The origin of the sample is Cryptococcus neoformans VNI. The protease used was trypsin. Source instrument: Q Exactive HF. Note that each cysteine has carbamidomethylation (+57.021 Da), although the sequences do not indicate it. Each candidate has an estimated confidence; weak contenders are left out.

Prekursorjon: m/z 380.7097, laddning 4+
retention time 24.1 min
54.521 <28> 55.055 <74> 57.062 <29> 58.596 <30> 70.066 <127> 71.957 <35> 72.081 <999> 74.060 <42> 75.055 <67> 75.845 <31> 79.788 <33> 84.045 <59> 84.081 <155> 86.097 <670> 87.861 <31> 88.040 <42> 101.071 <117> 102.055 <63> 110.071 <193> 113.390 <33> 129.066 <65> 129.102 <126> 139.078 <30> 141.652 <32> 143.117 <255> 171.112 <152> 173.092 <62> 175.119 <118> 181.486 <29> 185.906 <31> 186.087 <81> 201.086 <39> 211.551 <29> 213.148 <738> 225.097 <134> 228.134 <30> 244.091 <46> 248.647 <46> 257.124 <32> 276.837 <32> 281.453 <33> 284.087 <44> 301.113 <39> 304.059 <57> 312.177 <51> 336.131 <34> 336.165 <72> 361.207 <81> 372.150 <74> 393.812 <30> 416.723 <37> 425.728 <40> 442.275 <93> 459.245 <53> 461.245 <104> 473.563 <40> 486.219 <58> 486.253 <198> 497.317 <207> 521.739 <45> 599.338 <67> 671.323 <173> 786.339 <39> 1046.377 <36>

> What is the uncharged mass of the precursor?
1518.810 Da, calculated as (m/z − 1.00728) × 4.

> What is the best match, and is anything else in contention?
KLEDLAESHPPKR
Reliability: confident
Could also be: none in contention

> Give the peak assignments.
imm. L/I = 86.097 | y4 = 497.317 | b4 = 486.253 | imm. H = 110.071 | imm. K-NH3 = 84.081 | imm. P = 70.066 | y1 = 175.119 | y8^2+ = 461.245 | y6^2+ = 361.207 | b5 = 599.338 | imm. E = 102.055 | imm. E-H2O = 84.045 | imm. D = 88.040 | y7^2+ = 425.728 | y7-H2O^2+ = 416.723

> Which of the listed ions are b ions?
b4 and b5.